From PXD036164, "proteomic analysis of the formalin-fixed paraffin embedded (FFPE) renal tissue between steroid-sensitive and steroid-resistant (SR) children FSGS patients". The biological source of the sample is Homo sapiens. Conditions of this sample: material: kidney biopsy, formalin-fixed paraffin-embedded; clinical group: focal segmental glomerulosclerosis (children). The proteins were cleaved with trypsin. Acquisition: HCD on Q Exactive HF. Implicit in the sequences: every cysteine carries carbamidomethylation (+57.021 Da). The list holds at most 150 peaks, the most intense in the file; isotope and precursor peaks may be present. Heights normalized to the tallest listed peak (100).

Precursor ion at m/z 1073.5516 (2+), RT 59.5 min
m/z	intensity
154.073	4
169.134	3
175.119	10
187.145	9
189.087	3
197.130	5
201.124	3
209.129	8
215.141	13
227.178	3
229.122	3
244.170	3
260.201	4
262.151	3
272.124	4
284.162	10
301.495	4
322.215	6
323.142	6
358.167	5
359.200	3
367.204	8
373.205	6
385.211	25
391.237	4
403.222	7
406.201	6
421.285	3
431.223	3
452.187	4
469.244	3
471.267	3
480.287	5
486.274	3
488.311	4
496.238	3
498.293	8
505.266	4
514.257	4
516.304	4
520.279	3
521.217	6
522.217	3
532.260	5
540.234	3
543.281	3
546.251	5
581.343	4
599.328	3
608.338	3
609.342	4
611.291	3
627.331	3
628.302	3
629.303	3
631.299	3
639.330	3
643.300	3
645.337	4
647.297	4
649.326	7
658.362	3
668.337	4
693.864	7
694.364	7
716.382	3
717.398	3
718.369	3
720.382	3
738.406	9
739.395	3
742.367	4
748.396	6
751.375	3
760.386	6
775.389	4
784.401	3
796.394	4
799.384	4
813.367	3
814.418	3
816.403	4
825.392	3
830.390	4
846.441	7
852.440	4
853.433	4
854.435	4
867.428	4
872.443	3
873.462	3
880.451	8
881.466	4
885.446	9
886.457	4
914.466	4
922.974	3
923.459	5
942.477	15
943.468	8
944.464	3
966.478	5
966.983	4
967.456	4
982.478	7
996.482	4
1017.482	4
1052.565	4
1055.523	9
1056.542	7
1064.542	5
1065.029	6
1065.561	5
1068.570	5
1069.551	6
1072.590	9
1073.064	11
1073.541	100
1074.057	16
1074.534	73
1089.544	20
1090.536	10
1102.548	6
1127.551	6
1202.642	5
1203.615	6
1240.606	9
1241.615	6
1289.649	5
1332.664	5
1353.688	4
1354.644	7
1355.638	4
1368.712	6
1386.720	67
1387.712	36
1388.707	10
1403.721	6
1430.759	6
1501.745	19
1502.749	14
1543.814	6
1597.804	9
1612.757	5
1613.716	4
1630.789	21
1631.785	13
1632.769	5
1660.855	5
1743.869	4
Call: ITSTIEDPSIFGHVEEMLK 0.99
Modified residues: none
Elemental formula: C95H152N22O32S
Monoisotopic mass: 2145.0664 Da
Matched intensity: 48%
Cleavages seen: 16 of 18
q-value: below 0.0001
Protein match: Acyl-CoA synthetase short-chain family member 3, mitochondrial (ACSS3, Q9H6R3)
Residues: 666-684
Organism: Homo sapiens
Peak annotations: 260.201 -> y2, 391.237 -> y3, 520.279 -> y4, 649.326 -> y5, 748.396 -> y6, 885.446 -> y7, 942.477 -> y8, 1089.544 -> y9, 1202.642 -> y10, 1289.649 -> y11, 1386.720 -> y12, 693.864 -> y12²⁺, 1501.745 -> y13, 751.375 -> y13²⁺, 1630.789 -> y14, 1743.869 -> y15, 872.443 -> y15²⁺, 922.974 -> y16²⁺, 966.478 -> y17²⁺, 215.141 -> b2, 403.222 -> b4, 516.304 -> b5, 760.386 -> b7, 1368.712 -> y12-H2O, 1612.757 -> y14-H2O, 914.466 -> y16-NH3²⁺, 197.130 -> b2-H2O, 284.162 -> b3-H2O, 385.211 -> b4-H2O, 498.293 -> b5-H2O, 627.331 -> b6-H2O, 742.367 -> b7-H2O, 187.145 -> a2, 488.311 -> a5, 1064.542 -> precursor-H2O²⁺, 1065.029 -> precursor-NH3²⁺, 1073.541 -> precursor²⁺, 189.087 -> internal TS, 201.124 -> internal SI, 639.330 -> internal PSIFGH, 694.364 -> y12²⁺ isotope, 886.457 -> y7 isotope, 966.983 -> y17²⁺ isotope, 1387.712 -> y12 isotope, 1388.707 -> y12 2nd isotope, 1502.749 -> y13 isotope, 1631.785 -> y14 isotope